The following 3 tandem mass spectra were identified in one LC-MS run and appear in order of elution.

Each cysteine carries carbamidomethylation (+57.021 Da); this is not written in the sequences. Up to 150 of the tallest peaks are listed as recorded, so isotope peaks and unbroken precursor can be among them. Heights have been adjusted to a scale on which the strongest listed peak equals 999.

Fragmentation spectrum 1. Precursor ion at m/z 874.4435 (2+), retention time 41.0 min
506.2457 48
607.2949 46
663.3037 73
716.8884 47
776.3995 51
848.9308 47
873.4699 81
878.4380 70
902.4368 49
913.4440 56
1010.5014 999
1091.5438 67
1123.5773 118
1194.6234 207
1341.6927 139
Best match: TAFSFALPHIMGWNR
Conf.: 0.99
Observed mass: 1746.872 Da
Ion assignments:
b6-18	607.29
y5	663.30
y7	913.44
y8	1010.50
y9	1123.58
y10	1194.62
y11	1341.69

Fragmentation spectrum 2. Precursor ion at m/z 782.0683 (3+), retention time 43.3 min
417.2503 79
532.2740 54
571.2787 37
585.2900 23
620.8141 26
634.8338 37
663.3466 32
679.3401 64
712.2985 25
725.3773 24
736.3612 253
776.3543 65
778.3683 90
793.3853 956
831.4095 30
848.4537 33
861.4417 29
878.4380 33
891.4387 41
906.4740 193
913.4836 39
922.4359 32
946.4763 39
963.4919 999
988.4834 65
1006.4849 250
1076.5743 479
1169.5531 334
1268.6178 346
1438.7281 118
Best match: TKYGNVDLDYVLGIGGFDLER
Conf.: 0.99
Observed mass: 2343.183 Da
Ion assignments:
y3	417.25
y4	532.27
b6	663.35
y5	679.34
y6	736.36
y7-17	776.35
b7	778.37
y7	793.39
y8	906.47
y9-17	946.48
y9	963.49
b9-18	988.48
b9	1006.48
y10	1076.57
b10	1169.55
b11	1268.62
b13	1438.73

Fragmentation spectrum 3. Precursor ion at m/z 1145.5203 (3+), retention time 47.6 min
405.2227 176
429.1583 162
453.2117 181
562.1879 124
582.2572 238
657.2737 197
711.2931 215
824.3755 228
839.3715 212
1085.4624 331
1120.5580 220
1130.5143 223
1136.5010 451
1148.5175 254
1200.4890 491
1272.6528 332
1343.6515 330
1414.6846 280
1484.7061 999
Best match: YQLPSEDLDSLISVTTDEDLDNM(ox)IEEYDR
Conf.: 0.90
Observed mass: 3433.539 Da
Ion assignments:
y3	453.21
y4	582.26
int(PSEDLD)	657.27
y5	711.29
y6	824.38
y8	1085.46
b10-18	1130.51
b10	1148.52
y9	1200.49

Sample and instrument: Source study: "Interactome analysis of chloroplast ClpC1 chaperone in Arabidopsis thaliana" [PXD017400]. The sample under study is from Arabidopsis thaliana. Conditions of this sample: material: rosette leaf, StrepTactin affinity eluate. Proteolysis: trypsin. Instrument for these spectra: Q Exactive.